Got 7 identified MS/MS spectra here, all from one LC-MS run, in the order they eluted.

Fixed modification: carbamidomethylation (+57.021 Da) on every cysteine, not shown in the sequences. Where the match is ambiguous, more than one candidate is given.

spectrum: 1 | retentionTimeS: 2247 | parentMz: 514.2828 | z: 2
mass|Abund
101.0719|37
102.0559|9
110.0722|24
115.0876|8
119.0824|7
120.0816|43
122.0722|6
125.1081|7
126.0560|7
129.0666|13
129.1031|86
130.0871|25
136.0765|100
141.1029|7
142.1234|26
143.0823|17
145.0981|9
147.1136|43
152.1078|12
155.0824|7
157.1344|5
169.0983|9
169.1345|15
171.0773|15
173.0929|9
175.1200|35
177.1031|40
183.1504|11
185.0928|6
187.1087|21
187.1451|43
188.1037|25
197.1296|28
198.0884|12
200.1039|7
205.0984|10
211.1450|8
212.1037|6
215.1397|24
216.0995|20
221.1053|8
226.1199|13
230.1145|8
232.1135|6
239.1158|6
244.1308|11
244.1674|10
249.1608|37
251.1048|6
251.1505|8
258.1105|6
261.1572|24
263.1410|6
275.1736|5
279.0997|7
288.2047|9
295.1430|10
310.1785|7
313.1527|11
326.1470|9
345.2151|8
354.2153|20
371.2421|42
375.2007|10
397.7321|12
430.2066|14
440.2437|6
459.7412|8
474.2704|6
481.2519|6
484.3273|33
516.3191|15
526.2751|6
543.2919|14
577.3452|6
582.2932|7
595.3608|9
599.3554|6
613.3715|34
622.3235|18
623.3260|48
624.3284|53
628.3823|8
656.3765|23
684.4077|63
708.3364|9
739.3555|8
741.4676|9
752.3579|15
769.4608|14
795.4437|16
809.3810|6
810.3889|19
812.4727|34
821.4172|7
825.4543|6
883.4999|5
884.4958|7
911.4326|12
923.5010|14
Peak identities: 101.0719 = imm(Q); 102.0559 = imm(E); 175.1200 = y1; 188.1037 = a2; 198.0884 = b2-H2O; 216.0995 = b2; 326.1470 = b3-H2O; 354.2153 = y3-NH3; 371.2421 = y3; 397.7321 = y7-H2O++; 484.3273 = y4; 595.3608 = y5-H2O; 613.3715 = y5; 684.4077 = y6; 795.4437 = y7-NH3; 812.4727 = y7
Candidate: NTQAELPVR
How sure: very strong, 99%
Also possible: none

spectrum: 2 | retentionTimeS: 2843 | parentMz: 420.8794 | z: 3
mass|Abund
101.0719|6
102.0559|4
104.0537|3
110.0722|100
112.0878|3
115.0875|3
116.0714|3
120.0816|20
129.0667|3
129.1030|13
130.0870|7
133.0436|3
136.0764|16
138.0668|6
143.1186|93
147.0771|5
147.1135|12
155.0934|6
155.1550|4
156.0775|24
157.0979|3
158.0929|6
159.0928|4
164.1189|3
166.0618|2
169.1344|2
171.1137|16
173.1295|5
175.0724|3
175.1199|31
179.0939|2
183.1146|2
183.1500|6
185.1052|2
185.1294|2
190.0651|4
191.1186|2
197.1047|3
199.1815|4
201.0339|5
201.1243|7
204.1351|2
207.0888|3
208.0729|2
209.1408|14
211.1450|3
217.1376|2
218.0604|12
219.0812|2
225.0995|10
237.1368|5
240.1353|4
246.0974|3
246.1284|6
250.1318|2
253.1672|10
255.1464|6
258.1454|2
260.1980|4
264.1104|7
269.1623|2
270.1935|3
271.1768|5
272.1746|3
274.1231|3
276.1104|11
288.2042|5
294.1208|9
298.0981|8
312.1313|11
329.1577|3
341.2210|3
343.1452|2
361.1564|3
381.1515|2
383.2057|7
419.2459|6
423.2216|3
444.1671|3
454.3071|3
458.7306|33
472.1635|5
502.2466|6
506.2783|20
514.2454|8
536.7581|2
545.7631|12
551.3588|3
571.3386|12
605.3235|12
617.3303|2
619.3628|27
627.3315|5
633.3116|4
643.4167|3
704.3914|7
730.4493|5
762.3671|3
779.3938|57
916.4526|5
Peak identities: 104.0537 = imm(M); 110.0722 = imm(H); 112.0878 = imm(R-NH3); 133.0436 = imm(C(cam)); 143.1186 = a2; 147.0771 = int. SS-CO; 158.0929 = y1-NH3; 171.1137 = b2; 173.1295 = int. LS-CO; 175.0724 = int. SS; 175.1199 = y1; 183.1146 = int. LS-H2O; 197.1047 = int. SH-CO; 201.1243 = int. LS; 207.0888 = int. SH-H2O; 219.0812 = int. SM; 225.0995 = int. SH; 240.1353 = b3-H2O; 246.1284 = int. CL-CO; 258.1454 = b3; 270.1935 = y2-H2O; 271.1768 = y2-NH3; 274.1231 = int. CL; 288.2042 = y2; 294.1208 = int. SSH-H2O; 298.0981 = int. HC; 312.1313 = int. SSH; 343.1452 = int. CLS-H2O; 361.1564 = int. CLS; 419.2459 = y3; 458.7306 = y7++; 472.1635 = int. SSHC; 502.2466 = y8++; 506.2783 = y4; 536.7581 = y9-H2O++; 545.7631 = y9++; 619.3628 = y5; 762.3671 = y6-NH3; 779.3938 = y6; 916.4526 = y7
Candidate: AVSSHCLSMLR
How sure: very strong, 99%
Also possible: none

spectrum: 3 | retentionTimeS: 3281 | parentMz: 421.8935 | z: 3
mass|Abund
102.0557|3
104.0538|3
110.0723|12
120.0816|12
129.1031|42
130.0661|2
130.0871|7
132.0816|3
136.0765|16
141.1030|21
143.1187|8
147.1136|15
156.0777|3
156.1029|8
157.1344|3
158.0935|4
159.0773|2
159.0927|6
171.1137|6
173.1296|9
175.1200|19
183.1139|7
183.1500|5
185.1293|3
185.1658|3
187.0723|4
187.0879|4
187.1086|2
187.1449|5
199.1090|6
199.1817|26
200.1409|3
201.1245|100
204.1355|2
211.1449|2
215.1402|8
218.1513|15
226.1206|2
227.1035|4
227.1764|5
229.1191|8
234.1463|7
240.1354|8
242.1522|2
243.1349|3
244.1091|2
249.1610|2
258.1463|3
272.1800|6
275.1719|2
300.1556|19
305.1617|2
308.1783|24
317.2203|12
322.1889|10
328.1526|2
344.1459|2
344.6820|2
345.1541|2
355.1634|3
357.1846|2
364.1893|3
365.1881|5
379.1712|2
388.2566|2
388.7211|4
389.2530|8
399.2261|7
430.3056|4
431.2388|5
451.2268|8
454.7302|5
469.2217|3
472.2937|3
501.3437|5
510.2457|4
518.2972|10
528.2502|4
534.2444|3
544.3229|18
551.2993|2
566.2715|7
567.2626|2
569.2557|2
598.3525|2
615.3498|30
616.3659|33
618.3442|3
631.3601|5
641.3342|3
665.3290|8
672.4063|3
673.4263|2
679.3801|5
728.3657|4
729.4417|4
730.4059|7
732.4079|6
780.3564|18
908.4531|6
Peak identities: 102.0557 = imm(E); 120.0816 = imm(F); 158.0935 = y1-NH3; 175.1200 = y1; 199.1817 = a2; 226.1206 = y3++; 227.1764 = b2; 234.1463 = b4-NH3++; 305.1617 = y2-NH3; 322.1889 = y2; 454.7302 = y7++; 510.2457 = y8-H2O++; 665.3290 = y5; 780.3564 = y6; 908.4531 = y7
Candidate: ILEKDVDEFR
How sure: very strong, 99%
Also possible: none
Another precursor seems to contribute: LSIYMSK (2+), giving 147.1136 = y1; 201.1245 = b2; 365.1881 = y3; 528.2502 = y4; 641.3342 = y5; 728.3657 = y6

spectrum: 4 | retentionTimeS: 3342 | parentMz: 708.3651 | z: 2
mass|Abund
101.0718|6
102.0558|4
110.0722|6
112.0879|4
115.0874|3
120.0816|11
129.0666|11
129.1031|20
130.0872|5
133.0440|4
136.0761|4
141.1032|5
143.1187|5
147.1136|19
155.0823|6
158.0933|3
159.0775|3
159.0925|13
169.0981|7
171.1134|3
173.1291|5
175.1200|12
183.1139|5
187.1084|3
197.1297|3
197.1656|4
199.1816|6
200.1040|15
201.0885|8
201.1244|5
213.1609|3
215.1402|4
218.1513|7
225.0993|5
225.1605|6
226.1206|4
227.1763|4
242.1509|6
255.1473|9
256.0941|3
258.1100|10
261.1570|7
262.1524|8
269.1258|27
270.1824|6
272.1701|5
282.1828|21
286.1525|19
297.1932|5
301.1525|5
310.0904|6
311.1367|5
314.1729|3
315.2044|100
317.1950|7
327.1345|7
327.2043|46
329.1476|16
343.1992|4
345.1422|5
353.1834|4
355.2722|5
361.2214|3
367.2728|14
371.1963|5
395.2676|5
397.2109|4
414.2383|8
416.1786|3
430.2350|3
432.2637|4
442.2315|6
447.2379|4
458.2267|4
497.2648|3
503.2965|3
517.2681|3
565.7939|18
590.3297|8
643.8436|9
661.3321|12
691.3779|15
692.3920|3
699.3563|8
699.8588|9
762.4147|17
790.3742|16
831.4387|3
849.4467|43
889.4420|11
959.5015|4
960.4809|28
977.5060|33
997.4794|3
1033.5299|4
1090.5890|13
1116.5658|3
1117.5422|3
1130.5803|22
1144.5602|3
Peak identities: 101.0718 = imm(Q); 102.0558 = a1; 112.0879 = imm(R-NH3); 120.0816 = imm(F); 158.0933 = y1-NH3; 175.1200 = y1; 255.1473 = y2-NH3; 269.1258 = b2-NH3; 272.1701 = y2; 286.1525 = b2; 442.2315 = b7++; 517.2681 = y8++; 565.7939 = y9++; 643.8436 = y10++; 699.3563 = parent-H2O++; 699.8588 = parent-NH3++; 997.4794 = b8; 1033.5299 = y8; 1116.5658 = a9; 1130.5803 = y9; 1144.5602 = b9
Candidate: ERPPQFQNFPR
How sure: very strong, 99%
Also possible: none

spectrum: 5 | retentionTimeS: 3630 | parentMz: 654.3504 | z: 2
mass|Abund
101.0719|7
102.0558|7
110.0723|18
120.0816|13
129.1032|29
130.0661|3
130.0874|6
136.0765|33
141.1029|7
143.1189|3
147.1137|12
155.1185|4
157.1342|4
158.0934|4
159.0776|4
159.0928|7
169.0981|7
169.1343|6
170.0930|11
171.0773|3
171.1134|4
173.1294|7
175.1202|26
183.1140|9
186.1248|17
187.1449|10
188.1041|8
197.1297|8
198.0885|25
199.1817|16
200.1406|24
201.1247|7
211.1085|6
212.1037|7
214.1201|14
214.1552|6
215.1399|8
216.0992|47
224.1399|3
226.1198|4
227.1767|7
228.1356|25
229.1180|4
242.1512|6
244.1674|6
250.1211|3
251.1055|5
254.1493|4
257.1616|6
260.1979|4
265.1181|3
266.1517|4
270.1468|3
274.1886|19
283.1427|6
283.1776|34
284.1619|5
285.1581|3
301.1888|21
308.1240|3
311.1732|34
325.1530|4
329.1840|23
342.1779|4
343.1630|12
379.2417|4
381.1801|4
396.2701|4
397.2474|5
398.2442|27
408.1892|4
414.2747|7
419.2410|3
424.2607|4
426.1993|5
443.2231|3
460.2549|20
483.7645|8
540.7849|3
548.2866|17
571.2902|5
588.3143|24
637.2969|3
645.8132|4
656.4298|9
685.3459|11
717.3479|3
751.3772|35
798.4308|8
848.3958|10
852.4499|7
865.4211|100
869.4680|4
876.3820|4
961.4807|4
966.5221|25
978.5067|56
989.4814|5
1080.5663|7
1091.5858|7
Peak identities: 102.0558 = imm(E); 110.0723 = imm(H); 120.0816 = imm(F); 158.0934 = y1-NH3; 175.1202 = y1; 200.1406 = a2; 211.1085 = b2-NH3; 228.1356 = b2; 283.1427 = int. NPA; 325.1530 = b3-NH3; 342.1779 = b3; 419.2410 = int. PALH; 483.7645 = y8++; 540.7849 = y9++; 548.2866 = y4; 685.3459 = y5; 798.4308 = y6; 852.4499 = y7-NH3; 869.4680 = y7; 966.5221 = y8; 1080.5663 = y9
Candidate: NLNPALHPFER
How sure: very strong, 98%
Also possible: none
Another precursor seems to contribute: GGTLINYQGEVR (2+), giving 216.0992 = b3; 274.1886 = y2; 329.1840 = b4; 460.2549 = y4; 588.3143 = y5; 751.3772 = y6; 865.4211 = y7; 978.5067 = y8; 1091.5858 = y9

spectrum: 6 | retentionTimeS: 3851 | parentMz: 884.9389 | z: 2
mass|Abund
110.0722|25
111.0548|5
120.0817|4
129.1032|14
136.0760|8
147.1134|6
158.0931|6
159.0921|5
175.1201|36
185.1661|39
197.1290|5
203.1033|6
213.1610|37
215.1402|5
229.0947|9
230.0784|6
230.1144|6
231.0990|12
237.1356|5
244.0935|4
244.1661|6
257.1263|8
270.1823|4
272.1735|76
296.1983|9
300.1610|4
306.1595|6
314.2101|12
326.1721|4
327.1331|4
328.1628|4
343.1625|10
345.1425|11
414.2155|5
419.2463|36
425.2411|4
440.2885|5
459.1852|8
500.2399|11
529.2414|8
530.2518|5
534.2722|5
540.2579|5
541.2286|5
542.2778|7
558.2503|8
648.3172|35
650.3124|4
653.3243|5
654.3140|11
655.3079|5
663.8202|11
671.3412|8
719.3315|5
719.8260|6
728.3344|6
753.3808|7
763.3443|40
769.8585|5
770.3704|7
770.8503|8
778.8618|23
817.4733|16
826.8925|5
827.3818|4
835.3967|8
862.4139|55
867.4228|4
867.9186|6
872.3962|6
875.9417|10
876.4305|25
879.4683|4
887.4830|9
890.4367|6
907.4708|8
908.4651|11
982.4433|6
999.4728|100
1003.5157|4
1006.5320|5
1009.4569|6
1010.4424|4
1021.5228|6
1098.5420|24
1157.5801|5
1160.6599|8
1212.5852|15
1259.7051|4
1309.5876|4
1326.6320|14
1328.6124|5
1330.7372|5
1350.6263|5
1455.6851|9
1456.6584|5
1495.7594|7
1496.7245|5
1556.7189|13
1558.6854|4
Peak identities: 110.0722 = imm(H); 158.0931 = y1-NH3; 175.1201 = y1; 185.1661 = a2; 197.1290 = int. LT-H2O; 203.1033 = int. TE-CO; 213.1610 = b2; 215.1402 = int. LT; 229.0947 = int. NN; 230.0784 = int. DN; 231.0990 = int. TE; 237.1356 = int. VH; 244.0935 = int. EN; 296.1983 = b3-H2O; 306.1595 = y2; 314.2101 = b3; 327.1331 = int. TEN-H2O; 328.1628 = int. NNV; 343.1625 = int. NDL; 345.1425 = int. TEN; 419.2463 = y3; 425.2411 = b4-H2O; 459.1852 = int. TENN; 500.2399 = y8++; 534.2722 = y4; 648.3172 = y5; 653.3243 = b6-H2O; 654.3140 = b6-NH3; 655.3079 = y11-NH3++; 663.8202 = y11++; 671.3412 = b6; 719.3315 = y12-H2O++; 719.8260 = y12-NH3++; 728.3344 = y12++; 753.3808 = b7-NH3; 763.3443 = y6; 769.8585 = y13-H2O++; 778.8618 = y13++; 826.8925 = y14-NH3++; 835.3967 = y14++; 862.4139 = y7; 875.9417 = parent-H2O++; 876.4305 = parent-NH3++; 879.4683 = a8; 890.4367 = b8-NH3; 907.4708 = b8; 982.4433 = y8-NH3; 999.4728 = y8; 1006.5320 = b9; 1098.5420 = y9; 1212.5852 = y10; 1309.5876 = y11-NH3; 1326.6320 = y11; 1350.6263 = b12; 1455.6851 = y12; 1556.7189 = y13
Candidate: VLTENNVHVDNDLMR
How sure: very strong, 99%
Also possible: none

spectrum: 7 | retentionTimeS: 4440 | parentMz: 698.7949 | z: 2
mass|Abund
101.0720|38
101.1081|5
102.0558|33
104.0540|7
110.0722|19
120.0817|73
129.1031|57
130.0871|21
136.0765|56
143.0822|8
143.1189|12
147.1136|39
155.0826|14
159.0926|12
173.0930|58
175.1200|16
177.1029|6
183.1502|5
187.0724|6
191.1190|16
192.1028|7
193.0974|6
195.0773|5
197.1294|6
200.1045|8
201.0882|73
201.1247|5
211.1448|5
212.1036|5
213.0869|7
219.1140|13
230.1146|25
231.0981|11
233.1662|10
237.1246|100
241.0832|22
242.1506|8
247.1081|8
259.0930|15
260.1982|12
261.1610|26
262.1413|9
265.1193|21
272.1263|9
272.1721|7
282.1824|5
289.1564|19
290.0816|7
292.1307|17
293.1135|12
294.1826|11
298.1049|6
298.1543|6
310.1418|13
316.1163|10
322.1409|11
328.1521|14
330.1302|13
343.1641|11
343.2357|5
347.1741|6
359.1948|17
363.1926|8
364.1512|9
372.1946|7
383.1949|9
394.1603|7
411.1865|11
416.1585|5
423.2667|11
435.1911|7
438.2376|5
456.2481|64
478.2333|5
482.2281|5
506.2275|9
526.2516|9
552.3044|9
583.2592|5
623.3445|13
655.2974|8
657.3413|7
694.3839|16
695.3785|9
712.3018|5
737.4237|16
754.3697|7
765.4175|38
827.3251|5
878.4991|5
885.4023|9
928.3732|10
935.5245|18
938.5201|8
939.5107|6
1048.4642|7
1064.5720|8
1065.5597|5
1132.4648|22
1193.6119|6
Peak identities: 101.1081 = imm(K); 102.0558 = imm(E); 120.0817 = imm(F); 129.1031 = y1-H2O; 130.0871 = y1-NH3; 136.0765 = imm(Y); 147.1136 = y1; 237.1246 = a2; 247.1081 = b2-H2O; 265.1193 = b2; 294.1826 = y2; 322.1409 = b3; 364.1512 = int. FTD; 583.2592 = y4; 712.3018 = y5; 827.3251 = y6; 928.3732 = y7; 1132.4648 = y9
Candidate: TYGFTDECEFK
How sure: very strong, 99%
Also possible: none
Another precursor seems to contribute: AEEEGIAAAEYIK (2+), giving 201.0882 = b2; 260.1982 = y2; 330.1302 = b3; 552.3044 = y4; 623.3445 = y5; 694.3839 = y6; 765.4175 = y7; 878.4991 = y8; 935.5245 = y9; 1064.5720 = y10; 1193.6119 = y11

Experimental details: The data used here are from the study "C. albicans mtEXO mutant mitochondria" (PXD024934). Species: Candida albicans. Experimental condition: material: isolated mitochondria; extract: FASP trypsin digest. The protease used was trypsin. Instrument used: LTQ Orbitrap Elite. Fragmentation used: HCD.